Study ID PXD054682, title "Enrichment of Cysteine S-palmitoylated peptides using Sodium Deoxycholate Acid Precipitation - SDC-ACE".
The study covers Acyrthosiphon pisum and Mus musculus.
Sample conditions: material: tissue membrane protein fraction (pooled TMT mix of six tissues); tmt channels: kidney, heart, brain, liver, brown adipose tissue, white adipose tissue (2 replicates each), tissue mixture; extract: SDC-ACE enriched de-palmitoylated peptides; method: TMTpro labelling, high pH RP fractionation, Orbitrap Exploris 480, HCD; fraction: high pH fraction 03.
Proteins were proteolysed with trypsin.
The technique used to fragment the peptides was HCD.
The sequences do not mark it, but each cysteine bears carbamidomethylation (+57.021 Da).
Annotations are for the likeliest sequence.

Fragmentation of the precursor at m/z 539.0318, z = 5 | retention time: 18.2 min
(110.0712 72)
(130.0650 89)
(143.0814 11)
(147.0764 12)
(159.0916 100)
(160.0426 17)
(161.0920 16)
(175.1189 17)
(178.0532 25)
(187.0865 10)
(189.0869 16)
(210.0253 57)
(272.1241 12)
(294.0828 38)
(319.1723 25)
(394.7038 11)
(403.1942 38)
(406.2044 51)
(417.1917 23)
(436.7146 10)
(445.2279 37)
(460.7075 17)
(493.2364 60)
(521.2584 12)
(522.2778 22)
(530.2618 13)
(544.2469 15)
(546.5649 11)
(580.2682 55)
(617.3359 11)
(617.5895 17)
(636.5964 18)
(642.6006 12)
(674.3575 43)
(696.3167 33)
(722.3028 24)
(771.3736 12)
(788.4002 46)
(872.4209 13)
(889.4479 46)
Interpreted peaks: 110.0712 (imm. H); 159.0916 (imm. W); 175.1189 (y1); 319.1723 (y3); 406.2044 (y4); 417.1917 (b9^2); 460.7075 (b10^2); 493.2364 (y5); 546.5649 (b17^3); 580.2682 (y6); 642.6006 (b21^3); 696.3167 (b8); 722.3028 (b15^2)
Top candidate: GRHGSGSGHSSSYGQ(deam)HGSGSGWSSSSGR
Certainty: 0.80
Observed mass: 2690.123 Da